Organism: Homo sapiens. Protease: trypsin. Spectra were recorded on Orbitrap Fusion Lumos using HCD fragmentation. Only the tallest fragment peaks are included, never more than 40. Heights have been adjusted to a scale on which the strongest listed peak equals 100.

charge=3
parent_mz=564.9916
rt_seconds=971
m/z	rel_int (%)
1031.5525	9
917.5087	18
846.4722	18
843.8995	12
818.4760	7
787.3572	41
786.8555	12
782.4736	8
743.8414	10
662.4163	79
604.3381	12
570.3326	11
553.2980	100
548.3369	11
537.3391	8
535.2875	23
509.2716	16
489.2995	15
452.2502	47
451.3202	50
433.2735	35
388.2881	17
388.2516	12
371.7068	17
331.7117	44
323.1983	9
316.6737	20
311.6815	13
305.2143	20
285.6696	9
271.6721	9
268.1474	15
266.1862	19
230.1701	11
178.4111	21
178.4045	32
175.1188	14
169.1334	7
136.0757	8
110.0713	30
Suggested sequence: (+304.21)-M(+15.99)TPPVANPNK(+304.21)
Confidence in the match: 99%
Next best: none in contention
Matched intensity: 53%
Bonds covered: 6 of 9
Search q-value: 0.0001
Source protein: Mastermind-like protein 3 (MAML3, Q96JK9)
Protein positions: 616-625
Measured neutral mass: 1691.953 Da
Explained peaks: 553.2980: b2+; 662.4163: y3+; 451.3202: y1+; 452.2502: b1+; 331.7117: y3++; 535.2875: b2-H2O+; 305.2143: cleaved tag; 917.5087: b6+; 846.4722: b5+; 489.2995: b2-CH4SO+; 548.3369: y2-NH3+; 323.1983: y3-NH3++; 1031.5525: b7+; 782.4736: b5-CH4SO+; 818.4760: a5+